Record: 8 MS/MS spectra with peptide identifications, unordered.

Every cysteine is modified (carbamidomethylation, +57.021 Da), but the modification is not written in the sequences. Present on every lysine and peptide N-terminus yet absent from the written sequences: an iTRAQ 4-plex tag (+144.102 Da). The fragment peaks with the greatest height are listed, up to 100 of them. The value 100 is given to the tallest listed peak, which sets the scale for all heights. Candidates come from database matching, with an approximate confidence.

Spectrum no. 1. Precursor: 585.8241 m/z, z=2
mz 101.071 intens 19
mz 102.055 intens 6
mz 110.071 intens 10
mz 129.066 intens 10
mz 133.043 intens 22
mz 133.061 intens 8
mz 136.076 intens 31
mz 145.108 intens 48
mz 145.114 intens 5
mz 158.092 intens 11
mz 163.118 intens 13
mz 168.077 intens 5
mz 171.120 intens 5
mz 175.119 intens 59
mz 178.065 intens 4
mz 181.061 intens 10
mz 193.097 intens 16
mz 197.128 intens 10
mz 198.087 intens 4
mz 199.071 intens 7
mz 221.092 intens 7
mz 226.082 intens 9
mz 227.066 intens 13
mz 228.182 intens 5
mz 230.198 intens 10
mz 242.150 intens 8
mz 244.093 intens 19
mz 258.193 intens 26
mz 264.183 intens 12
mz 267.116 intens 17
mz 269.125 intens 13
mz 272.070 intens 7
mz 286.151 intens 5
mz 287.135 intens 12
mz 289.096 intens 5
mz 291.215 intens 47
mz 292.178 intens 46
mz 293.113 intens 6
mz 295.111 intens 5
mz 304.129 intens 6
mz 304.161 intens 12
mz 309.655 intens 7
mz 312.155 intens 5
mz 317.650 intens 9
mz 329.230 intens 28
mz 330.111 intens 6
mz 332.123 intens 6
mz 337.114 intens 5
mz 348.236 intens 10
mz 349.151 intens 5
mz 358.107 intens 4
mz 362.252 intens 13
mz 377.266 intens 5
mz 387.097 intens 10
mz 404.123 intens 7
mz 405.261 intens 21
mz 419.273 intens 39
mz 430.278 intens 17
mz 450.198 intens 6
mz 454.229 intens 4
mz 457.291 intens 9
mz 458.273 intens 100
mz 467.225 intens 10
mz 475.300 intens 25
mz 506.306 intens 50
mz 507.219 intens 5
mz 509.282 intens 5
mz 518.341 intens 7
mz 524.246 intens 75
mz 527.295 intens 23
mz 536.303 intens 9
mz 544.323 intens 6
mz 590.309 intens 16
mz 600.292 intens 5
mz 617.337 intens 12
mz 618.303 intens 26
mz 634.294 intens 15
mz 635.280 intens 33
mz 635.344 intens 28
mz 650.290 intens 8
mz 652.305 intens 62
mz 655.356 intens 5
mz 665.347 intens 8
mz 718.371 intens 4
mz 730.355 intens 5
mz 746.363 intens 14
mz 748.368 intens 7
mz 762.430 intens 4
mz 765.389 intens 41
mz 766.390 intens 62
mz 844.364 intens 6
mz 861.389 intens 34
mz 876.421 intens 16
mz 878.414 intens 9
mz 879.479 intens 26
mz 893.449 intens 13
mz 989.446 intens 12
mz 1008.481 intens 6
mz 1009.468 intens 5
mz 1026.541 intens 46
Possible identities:
1. FIMESGAK (secure, 99%)
Calculated mass: 1169.6358 Da; Neutral mass: 1169.634 Da
Fragment annotation: 766.390 y6; 506.306 y4; 145.108 cleaved tag; 291.215 y1; 292.178 b1; 419.273 y3; 635.344 y5; 879.479 y7; 405.261 b2; 362.252 y2; 264.183 a1; 617.337 y5-H2O; 536.303 b3; 665.347 b4; 102.055 immonium E; 377.266 a2

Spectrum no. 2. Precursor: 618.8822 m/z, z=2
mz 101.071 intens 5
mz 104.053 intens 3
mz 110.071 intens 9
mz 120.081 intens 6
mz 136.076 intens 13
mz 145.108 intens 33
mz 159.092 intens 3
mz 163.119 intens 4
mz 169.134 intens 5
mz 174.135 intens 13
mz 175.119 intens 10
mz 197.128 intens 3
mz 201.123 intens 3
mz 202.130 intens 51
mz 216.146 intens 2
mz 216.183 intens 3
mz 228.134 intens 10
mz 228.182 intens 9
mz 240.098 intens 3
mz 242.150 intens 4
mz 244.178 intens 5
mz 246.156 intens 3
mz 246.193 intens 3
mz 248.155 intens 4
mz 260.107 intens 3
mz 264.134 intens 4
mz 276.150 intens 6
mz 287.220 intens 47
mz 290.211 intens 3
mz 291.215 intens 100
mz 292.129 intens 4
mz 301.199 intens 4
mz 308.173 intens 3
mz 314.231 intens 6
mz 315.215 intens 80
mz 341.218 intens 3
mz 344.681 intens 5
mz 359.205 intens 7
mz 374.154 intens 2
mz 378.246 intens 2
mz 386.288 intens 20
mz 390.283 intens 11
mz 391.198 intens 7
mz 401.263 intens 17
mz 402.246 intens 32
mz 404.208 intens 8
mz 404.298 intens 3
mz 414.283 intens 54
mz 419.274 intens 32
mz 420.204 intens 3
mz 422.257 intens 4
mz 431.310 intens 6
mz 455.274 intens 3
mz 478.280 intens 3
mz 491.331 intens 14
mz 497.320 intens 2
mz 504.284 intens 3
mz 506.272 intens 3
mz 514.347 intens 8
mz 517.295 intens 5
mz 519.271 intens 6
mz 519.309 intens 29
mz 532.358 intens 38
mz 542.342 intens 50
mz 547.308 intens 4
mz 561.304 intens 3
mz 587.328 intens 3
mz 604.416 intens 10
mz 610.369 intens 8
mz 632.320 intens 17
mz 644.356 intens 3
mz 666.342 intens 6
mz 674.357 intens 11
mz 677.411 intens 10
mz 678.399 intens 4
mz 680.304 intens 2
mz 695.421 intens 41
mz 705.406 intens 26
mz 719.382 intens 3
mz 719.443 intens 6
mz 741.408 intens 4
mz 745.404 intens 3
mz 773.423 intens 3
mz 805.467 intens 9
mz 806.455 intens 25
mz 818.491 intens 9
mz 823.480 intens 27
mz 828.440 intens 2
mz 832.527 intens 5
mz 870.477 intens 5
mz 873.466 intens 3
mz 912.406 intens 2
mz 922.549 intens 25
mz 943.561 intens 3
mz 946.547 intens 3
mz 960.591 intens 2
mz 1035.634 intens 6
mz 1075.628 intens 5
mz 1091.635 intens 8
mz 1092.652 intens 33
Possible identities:
1. GIVQYLQK (secure, 99%)
Calculated mass: 1235.7481 Da; Neutral mass: 1235.750 Da
Fragment annotation: 291.215 y1; 315.215 b2; 414.283 b3; 202.130 b1; 542.342 b4; 287.220 a2; 695.421 y4; 532.358 y3; 145.108 cleaved tag; 419.274 y2; 402.246 y2-NH3; 823.480 y5; 705.406 b5; 922.549 y6; 806.455 y5-NH3; 386.288 a3; 401.263 y2-H2O; 136.076 immonium Y; 174.135 a1; 228.134 int. VQ; 677.411 y4-H2O; 818.491 b6; 610.369 precursor-NH3(2+); 514.347 y3-H2O; 391.198 int. VQY; 1035.634 y7; 101.071 immonium Q; 678.399 y4-NH3; 292.129 int. QY; 264.134 int. QY-CO; 242.150 int. LQ; 504.284 int. IVQY; 946.547 b7; 341.218 int. IVQ

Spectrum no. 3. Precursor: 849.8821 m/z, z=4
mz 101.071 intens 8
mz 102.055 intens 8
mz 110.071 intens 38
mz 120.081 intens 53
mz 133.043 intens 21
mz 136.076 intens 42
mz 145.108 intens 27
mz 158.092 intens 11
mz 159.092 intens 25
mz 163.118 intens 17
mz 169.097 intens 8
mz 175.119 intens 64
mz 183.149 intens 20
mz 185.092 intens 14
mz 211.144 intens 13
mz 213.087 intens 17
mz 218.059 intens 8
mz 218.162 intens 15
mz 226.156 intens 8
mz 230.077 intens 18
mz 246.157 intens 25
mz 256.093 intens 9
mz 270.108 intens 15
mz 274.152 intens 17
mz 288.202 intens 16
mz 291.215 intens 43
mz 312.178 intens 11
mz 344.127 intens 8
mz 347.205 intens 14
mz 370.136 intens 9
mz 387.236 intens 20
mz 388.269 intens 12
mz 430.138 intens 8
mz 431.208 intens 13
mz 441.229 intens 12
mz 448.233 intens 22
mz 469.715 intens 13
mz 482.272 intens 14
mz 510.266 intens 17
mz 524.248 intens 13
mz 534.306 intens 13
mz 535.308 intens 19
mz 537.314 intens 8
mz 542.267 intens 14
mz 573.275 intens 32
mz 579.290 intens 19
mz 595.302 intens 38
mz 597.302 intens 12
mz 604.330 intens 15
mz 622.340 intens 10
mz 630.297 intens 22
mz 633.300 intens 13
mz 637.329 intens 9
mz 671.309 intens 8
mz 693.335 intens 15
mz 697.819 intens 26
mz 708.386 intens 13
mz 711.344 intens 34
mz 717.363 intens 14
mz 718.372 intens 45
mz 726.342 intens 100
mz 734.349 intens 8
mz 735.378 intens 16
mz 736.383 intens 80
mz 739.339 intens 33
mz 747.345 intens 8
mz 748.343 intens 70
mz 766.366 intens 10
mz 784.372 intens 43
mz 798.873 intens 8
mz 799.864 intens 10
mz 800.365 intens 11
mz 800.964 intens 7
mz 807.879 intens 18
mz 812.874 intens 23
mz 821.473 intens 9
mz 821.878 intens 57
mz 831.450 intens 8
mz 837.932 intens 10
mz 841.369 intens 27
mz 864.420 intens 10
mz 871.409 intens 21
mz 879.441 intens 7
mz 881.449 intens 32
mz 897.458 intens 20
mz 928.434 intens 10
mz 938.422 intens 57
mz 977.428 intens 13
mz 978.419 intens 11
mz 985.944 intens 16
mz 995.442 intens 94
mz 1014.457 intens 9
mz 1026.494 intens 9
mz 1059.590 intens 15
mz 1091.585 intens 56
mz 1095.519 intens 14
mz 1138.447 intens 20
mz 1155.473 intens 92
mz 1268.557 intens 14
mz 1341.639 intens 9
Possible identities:
1. TTYSNPADRDETFVNDGTICGPDMFCLR (secure, 99%)
Calculated mass: 3395.4979 Da; Neutral mass: 3395.499 Da
Fragment annotation: 726.342 y5; 995.442 y8; 1155.473 y9; 748.343 b12(2+); 175.119 y1; 821.878 b13(2+); 938.422 y7; 120.081 immonium F; 136.076 immonium Y; 595.302 y4; 711.344 b5; 739.339 b12-H2O(2+); 841.369 y6; 145.108 cleaved tag; 697.819 b11(2+); 246.157 b1; 812.874 b13-H2O(2+); 448.233 y3; 133.043 immonium C(cam); 871.409 b14(2+); 1138.447 y9-NH3; 579.290 b4-H2O; 230.077 int. ND; 510.266 b3; 213.087 int. PD; 985.944 b16(2+); 288.202 y2; 218.162 a1; 693.335 b5-H2O; 270.108 int. GPD; 1268.557 y10; 482.272 a3; 347.205 b2; 185.092 int. PD-CO; 633.300 b10(2+); 469.715 y7(2+); 977.428 b8-NH3; 431.208 y3-NH3; 597.302 b4; 158.092 y1-NH3; 978.419 y8-NH3; 928.434 b15(2+); 1014.457 b17(2+); 169.097 int. PA; 218.059 int. CG; 430.138 int. CGPD; 102.055 immonium E; 344.127 int. PDM; 879.441 b7

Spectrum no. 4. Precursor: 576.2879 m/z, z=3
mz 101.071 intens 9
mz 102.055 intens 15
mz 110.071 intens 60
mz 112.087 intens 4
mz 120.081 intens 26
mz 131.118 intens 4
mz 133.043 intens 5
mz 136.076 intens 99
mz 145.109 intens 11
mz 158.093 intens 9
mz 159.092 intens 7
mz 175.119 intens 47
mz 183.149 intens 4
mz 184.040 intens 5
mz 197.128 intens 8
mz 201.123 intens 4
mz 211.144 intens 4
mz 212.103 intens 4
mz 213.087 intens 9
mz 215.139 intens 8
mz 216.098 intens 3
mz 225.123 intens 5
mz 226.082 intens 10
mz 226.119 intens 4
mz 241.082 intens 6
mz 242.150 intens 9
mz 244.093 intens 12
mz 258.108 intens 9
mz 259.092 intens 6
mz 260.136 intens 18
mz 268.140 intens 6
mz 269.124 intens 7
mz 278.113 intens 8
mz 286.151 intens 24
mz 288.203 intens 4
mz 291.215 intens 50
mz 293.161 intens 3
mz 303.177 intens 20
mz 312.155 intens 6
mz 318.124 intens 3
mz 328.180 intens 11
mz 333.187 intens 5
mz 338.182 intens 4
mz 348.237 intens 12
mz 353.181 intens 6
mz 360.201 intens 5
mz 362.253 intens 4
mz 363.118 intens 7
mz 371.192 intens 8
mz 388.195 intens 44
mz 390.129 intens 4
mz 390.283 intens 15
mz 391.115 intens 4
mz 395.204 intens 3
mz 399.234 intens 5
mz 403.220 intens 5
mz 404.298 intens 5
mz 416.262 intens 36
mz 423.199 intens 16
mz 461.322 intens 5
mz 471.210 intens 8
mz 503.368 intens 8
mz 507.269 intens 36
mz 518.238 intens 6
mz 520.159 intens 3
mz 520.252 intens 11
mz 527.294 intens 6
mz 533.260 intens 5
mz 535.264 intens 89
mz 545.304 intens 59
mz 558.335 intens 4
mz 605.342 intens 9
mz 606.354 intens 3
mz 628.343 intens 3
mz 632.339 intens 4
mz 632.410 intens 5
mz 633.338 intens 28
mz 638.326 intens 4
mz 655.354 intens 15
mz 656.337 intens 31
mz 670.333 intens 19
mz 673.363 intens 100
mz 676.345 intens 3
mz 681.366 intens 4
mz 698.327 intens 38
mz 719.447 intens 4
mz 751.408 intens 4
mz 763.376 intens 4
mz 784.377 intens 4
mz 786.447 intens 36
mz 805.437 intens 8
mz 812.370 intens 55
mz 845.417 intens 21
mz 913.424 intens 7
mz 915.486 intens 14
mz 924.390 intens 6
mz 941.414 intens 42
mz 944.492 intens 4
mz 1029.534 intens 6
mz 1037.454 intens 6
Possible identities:
1. DQFYNELQEIQR (secure, 99%)
Calculated mass: 1725.8444 Da; Neutral mass: 1725.842 Da
Fragment annotation: 673.363 y5; 136.076 immonium Y; 535.264 b3; 545.304 y4; 812.370 b5; 175.119 y1; 388.195 b2; 941.414 b6; 698.327 b4; 507.269 a3; 416.262 y3; 786.447 y6; 656.337 y5-NH3; 120.081 immonium F; 286.151 y2-NH3; 303.177 y2; 670.333 y10(2+); 260.136 b1; 655.354 y5-H2O; 102.055 immonium E; 915.486 y7; 244.093 int. NE; 145.109 cleaved tag; 328.180 y5-H2O(2+); 226.082 int. NE-H2O; 258.108 int. QE; 158.093 y1-NH3; 101.071 immonium Q; 242.150 int. LQ; 278.113 int. YN; 371.192 int. ELQ; 353.181 int. ELQ-H2O; 924.390 b6-NH3; 527.294 y4-H2O; 1029.534 y8; 518.238 b3-NH3; 399.234 y3-NH3; 360.201 a2; 784.377 a5; 112.087 immonium R-NH3; 216.098 int. NE-CO

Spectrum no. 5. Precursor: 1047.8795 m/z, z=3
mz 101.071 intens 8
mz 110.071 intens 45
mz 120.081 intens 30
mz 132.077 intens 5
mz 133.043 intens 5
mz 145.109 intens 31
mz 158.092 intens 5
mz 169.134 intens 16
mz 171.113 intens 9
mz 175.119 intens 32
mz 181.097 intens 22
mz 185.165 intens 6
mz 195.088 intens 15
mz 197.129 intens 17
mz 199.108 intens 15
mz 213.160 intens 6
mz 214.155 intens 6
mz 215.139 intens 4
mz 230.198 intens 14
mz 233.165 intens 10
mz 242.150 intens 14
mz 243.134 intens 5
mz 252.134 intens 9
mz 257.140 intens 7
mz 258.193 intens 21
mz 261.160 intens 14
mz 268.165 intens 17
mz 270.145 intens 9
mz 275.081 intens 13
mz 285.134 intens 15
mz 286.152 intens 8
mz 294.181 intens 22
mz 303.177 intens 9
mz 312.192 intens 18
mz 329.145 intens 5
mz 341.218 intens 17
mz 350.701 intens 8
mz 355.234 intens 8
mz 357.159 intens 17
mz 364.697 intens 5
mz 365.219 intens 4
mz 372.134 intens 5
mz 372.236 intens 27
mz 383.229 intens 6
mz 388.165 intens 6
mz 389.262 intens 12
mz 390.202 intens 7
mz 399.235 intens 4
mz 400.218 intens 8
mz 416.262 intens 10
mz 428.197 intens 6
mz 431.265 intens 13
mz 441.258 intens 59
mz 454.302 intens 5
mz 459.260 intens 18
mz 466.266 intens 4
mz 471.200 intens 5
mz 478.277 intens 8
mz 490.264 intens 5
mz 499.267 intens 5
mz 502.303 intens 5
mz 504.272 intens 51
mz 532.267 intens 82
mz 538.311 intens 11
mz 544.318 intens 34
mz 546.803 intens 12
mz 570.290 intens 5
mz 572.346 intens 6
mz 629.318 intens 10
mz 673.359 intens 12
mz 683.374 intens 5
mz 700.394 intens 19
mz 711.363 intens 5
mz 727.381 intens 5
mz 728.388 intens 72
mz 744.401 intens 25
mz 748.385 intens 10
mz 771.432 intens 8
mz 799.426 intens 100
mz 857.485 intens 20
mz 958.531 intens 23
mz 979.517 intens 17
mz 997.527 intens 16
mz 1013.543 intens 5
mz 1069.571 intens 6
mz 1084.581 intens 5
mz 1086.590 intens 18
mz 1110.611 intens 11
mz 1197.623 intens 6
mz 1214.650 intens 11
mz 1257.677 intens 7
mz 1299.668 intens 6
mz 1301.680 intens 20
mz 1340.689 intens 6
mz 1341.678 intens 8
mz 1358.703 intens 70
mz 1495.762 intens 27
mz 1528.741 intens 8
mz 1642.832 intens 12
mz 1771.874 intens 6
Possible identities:
1. LNCPVAPTLFLEFHGSQQTLAEQLQR (secure, 99%)
Calculated mass: 3140.6199 Da; Neutral mass: 3140.617 Da
Fragment annotation: 799.426 b6; 532.267 b3; 728.388 b5; 1358.703 y12; 504.272 a3; 110.071 immonium H; 544.318 y4; 175.119 y1; 145.109 cleaved tag; 120.081 immonium F; 372.236 b2; 1495.762 y13; 744.401 y6; 958.531 y8; 181.097 int. PT-H2O; 294.181 int. PTL-H2O; 258.193 b1; 1301.680 y11; 857.485 y7; 700.394 a5; 312.192 int. PTL; 459.260 int. PTLF; 1086.590 y9; 357.159 int. CPV; 979.517 b8-H2O; 268.165 int. PVA; 197.129 int. PV; 169.134 int. PV-CO; 997.527 b8; 199.108 int. PT; 195.088 int. HG; 285.134 int. FH; 261.160 int. LF; 230.198 a1; 242.150 int. QL; 275.081 int. NC; 1642.832 y14; 673.359 y5; 1214.650 y10; 1110.611 b9; 748.385 y13(2+); 416.262 y3; 629.318 b4; 233.165 int. LF-CO; 171.113 int. VA; 252.134 int. APT-H2O; 270.145 int. APT; 303.177 y2; 1341.678 y12-NH3; 286.152 y2-NH3; 101.071 immonium Q; 771.432 a6; 257.140 int. FH-CO; 1257.677 b10; 390.202 int. FLE; 428.197 int. CPVA; 1771.874 y15; 1197.623 y10-NH3; 1069.571 y9-NH3; 1299.668 b22(2+); 383.229 int. APTL; 214.155 int. QL-CO; 1340.689 y12-H2O; 572.346 int. PTLFL; 471.200 int. NCPV; 243.134 int. LE; 711.363 b5-NH3; 158.092 y1-NH3; 329.145 int. AEQ; 133.043 immonium C(cam); 372.134 int. NCP; 399.235 y3-NH3; 215.139 int. TL; 466.266 int. PVAPT; 365.219 int. PVAP

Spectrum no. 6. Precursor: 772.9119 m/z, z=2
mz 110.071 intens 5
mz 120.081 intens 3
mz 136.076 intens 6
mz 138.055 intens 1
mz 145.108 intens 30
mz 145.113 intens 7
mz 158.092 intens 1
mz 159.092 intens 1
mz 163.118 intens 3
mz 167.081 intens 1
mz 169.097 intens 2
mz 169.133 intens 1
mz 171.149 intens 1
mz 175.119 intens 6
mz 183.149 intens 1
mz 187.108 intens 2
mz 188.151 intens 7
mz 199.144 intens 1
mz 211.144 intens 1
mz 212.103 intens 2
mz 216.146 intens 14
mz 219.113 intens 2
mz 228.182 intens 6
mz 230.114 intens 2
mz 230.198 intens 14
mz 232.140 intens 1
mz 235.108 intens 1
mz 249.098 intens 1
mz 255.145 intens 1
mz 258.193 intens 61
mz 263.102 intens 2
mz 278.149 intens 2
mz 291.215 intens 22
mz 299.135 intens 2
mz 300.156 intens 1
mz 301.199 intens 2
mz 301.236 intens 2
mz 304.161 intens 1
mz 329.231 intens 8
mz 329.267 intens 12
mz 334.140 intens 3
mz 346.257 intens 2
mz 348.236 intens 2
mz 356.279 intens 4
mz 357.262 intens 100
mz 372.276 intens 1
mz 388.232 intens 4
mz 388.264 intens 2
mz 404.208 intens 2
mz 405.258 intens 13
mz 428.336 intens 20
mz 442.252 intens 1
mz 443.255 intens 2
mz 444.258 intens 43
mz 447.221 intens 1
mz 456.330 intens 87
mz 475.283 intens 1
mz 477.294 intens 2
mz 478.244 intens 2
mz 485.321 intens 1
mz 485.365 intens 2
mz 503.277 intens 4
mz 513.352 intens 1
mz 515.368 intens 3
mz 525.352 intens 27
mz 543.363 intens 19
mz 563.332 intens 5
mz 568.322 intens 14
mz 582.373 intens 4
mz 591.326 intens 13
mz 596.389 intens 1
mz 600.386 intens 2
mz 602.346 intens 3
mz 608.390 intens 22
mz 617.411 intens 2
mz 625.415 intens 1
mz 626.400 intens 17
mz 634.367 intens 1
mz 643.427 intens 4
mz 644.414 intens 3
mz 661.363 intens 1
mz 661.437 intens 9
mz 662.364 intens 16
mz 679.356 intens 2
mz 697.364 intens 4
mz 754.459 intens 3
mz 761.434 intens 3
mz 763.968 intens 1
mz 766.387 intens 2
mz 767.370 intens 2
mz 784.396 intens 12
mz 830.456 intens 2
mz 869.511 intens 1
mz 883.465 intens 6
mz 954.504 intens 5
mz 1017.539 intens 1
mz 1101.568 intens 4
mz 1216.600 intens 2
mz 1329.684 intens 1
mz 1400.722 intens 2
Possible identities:
1. ALDFAVSEYNK (secure, 99%)
Calculated mass: 1543.8126 Da; Neutral mass: 1543.809 Da
Fragment annotation: 444.258 b3; 145.108 cleaved tag; 291.215 y1; 662.364 b5; 568.322 y3; 216.146 b1; 591.326 b4; 405.258 y2; 784.396 y5; 329.231 b2; 188.151 a1; 883.465 y6; 136.076 immonium Y; 954.504 y7; 563.332 a4; 1101.568 y8; 388.232 y2-NH3; 697.364 y4; 120.081 immonium F; 334.140 int. DFA; 761.434 b6; 301.236 a2; 1216.600 y9; 679.356 y4-H2O; 830.456 b7-H2O; 766.387 y5-H2O; 767.370 y5-NH3; 634.367 a5; 1329.684 y10; 447.221 int. LDFA

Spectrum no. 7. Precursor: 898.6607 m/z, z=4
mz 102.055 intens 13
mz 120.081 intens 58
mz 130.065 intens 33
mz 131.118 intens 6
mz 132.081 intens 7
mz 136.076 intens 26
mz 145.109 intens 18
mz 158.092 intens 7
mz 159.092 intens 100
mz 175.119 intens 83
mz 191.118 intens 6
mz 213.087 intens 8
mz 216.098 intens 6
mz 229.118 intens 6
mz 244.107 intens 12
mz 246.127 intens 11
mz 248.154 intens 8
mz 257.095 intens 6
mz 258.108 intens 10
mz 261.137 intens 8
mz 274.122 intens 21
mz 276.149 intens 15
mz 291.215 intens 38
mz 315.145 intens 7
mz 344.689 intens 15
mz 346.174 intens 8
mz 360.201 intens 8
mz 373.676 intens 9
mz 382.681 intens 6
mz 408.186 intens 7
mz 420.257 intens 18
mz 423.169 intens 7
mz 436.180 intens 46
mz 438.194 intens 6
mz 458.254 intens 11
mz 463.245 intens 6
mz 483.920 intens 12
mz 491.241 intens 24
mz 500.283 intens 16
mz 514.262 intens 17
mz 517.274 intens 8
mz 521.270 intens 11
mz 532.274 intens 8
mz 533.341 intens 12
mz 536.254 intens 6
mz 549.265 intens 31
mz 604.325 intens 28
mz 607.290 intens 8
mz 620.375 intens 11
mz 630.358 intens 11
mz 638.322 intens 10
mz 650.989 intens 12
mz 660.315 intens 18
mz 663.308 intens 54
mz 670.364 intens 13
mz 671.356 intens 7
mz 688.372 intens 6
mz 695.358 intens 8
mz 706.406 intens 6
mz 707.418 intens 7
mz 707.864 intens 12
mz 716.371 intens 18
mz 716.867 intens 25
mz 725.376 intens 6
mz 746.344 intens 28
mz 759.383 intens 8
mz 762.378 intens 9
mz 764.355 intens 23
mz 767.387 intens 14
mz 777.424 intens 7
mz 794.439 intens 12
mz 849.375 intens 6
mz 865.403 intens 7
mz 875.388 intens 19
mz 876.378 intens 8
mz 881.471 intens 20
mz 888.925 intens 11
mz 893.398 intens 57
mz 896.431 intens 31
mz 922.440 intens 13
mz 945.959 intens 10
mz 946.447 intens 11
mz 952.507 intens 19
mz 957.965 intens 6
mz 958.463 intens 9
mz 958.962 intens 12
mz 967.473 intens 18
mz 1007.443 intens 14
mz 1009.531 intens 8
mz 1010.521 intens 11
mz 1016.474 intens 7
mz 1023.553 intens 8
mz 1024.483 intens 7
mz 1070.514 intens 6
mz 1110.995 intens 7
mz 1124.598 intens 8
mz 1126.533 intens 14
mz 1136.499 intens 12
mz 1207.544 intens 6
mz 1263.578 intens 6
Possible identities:
1. MCINTEWGAFGDDGSLEDIRTEFDRELDR (probable, 90%)
Calculated mass: 3590.6164 Da; Neutral mass: 3590.614 Da
Fragment annotation: 159.092 immonium W; 175.119 y1; 120.081 immonium F; 893.398 b6; 663.308 b4; 436.180 b2; 549.265 b3; 746.344 b5-H2O; 716.867 y11-NH3(2+); 764.355 b5; 274.122 int. CI; 875.388 b6-H2O; 145.109 cleaved tag; 660.315 y10-NH3(2+); 716.371 y11-H2O(2+); 967.473 y16-NH3(2+); 514.262 y4-H2O; 500.283 int. IRTE; 276.149 b1; 344.689 y5(2+); 670.364 y5-H2O; 102.055 immonium E; 650.989 y16(3+); 244.107 int. WG; 1136.499 b8; 483.920 y11(3+); 246.127 int. CI-CO; 521.270 a3; 248.154 a1; 876.378 b6-NH3; 532.274 y4; 408.186 a2; 1110.995 y19-NH3(2+); 865.403 a6; 315.145 int. WGA; 158.092 y1-NH3; 1024.483 y17-H2O(2+); 725.376 y11(2+); 216.098 int. NT; 688.372 y5; 1207.544 b9; 229.118 int. DI

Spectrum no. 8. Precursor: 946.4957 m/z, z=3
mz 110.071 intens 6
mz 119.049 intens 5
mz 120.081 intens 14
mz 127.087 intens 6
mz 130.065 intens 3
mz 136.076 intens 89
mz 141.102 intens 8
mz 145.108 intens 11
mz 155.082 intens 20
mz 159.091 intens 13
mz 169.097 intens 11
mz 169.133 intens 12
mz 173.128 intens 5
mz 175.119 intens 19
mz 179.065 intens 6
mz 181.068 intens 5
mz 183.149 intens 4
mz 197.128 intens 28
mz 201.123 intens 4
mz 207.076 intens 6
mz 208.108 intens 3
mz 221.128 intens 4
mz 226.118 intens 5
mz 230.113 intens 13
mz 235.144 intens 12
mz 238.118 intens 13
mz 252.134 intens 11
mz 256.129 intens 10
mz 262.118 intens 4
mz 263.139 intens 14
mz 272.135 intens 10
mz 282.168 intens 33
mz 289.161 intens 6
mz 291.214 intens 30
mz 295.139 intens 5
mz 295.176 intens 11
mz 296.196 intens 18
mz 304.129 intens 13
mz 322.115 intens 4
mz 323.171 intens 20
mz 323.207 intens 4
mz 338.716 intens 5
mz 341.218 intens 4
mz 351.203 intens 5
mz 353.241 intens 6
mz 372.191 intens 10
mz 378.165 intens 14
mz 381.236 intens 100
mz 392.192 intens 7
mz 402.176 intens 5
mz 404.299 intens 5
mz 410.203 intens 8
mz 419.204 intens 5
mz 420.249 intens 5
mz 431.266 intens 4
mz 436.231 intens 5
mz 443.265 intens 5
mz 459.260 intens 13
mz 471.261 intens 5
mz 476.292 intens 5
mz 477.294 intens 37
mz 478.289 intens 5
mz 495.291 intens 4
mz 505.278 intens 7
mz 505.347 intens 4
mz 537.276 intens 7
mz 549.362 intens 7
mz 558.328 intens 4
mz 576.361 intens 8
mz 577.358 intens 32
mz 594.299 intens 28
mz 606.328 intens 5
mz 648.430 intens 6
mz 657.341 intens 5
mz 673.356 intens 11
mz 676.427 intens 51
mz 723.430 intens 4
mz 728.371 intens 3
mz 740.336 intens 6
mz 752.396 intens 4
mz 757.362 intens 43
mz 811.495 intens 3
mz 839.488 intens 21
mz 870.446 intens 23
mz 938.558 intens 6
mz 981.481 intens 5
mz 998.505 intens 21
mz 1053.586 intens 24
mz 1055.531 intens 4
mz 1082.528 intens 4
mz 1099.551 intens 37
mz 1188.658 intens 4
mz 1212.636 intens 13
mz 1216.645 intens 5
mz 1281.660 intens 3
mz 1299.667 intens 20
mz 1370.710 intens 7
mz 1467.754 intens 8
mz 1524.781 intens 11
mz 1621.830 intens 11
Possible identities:
1. HVPVVYVDYPGPASLTQIYGTFNR (secure, 99%)
Calculated mass: 2836.4670 Da; Neutral mass: 2836.465 Da
Fragment annotation: 381.236 b2; 136.076 immonium Y; 676.427 b5; 757.362 y6; 1099.551 y9; 282.168 b1; 577.358 b4; 197.128 int. VP; 594.299 y5; 1053.586 b8; 870.446 y7; 998.505 y8; 839.488 b6; 155.082 int. PG; 323.171 int. PGPA; 1299.667 y11; 175.119 y1; 296.196 int. VPV; 378.165 int. YVD; 263.139 int. VY; 120.081 immonium F; 230.113 int. TQ; 238.118 int. PAS-H2O; 459.260 int. PVVY; 1212.636 y10; 235.144 int. VY-CO; 169.133 int. VP-CO; 169.097 int. PA; 252.134 int. PGP; 145.108 cleaved tag; 1621.830 y15; 1524.781 y14; 673.356 int. PVVYVD; 256.129 int. PAS; 272.135 y2-NH3; 410.203 int. PGPAS; 141.102 int. PA-CO; 537.276 y4; 549.362 a4; 1370.710 b11; 740.336 y6-NH3; 289.161 y2; 110.071 immonium H; 938.558 b7; 127.087 int. PG-CO; 648.430 a5; 353.241 a2; 981.481 y8-NH3; 419.204 y3-NH3; 226.118 int. GPA; 1216.645 b9; 478.289 b3; 173.128 int. SL-CO; 436.231 y3; 338.716 b5(2+); 420.249 b6(2+); 558.328 int. PVVYV; 1188.658 a9; 201.123 int. SL; 262.118 int. FN; 1082.528 y9-NH3; 1281.660 y11-H2O; 811.495 a6

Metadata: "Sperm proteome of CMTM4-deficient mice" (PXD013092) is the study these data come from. Taxon: Mus musculus. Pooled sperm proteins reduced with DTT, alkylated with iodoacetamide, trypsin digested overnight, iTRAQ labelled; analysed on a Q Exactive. Sample details: material: sperm; itraq mix: Cmtm4 knockout and wild type. Protein cleavage by trypsin. Note that the instrument was Q Exactive.